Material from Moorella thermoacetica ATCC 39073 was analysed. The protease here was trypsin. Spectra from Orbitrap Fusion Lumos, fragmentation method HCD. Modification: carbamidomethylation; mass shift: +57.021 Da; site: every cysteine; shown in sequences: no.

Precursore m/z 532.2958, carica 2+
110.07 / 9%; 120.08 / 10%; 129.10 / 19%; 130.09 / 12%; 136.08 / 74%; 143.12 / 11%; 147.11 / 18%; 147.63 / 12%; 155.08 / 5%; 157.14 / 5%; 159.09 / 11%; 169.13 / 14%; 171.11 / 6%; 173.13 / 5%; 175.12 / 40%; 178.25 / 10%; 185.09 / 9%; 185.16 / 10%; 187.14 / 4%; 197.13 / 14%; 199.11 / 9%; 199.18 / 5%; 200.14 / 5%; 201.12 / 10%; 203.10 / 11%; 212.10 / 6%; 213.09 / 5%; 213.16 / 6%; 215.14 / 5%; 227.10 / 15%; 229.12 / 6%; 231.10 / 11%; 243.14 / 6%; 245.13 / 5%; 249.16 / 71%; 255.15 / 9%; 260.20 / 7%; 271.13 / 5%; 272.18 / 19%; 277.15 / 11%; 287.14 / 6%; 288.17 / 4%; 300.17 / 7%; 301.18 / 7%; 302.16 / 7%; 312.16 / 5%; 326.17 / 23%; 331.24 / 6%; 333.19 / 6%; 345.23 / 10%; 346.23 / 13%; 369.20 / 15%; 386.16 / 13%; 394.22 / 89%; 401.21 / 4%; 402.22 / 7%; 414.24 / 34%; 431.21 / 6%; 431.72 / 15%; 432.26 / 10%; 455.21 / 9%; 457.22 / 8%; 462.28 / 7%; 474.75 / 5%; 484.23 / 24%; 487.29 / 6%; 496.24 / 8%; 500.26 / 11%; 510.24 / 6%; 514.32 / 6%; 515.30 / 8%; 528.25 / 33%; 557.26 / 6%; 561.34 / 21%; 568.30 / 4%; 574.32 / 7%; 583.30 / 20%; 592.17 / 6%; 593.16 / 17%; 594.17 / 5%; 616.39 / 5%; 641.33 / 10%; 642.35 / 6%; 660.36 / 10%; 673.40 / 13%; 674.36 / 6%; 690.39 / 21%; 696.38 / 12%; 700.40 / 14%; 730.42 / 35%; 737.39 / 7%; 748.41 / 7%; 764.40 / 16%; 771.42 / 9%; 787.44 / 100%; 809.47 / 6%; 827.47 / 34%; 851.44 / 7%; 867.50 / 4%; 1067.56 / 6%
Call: LYPEVMAIK
Confidence in the match: very high
Could also be: none in contention
Modified residues: none
Molecular formula: C50H82N10O13S
Theoretical neutral mass: 1062.5784 Da
Intensity explained: 39%
Cleavages seen: 7 of 8
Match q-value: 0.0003
Observed mass: 1062.577 Da
Stretches of unproven order: L1-Y2
Ion assignments:
* 147.11 = y1
* 260.20 = y2
* 331.24 = y3
* 462.28 = y4
* 561.34 = y5
* 690.39 = y6
* 787.44 = y7
* 394.22 = y7(2+)
* 277.15 = b2
* 129.10 = y1-18
* 130.09 = y1-17
* 249.16 = a2
* 302.16 = internal VMA
* 326.17 = internal PEV
* 528.25 = internal PEVMA
* 641.33 = internal PEVMAI
* 136.08 = imm Y
Likely co-fragmented peptide: TETPVEEILVDGHR, 3+, precursor 532.28. Ions: y1 175.12, b2 231.10, y3 369.20, y4 484.23, y5 583.30, y6 696.38, y7 809.47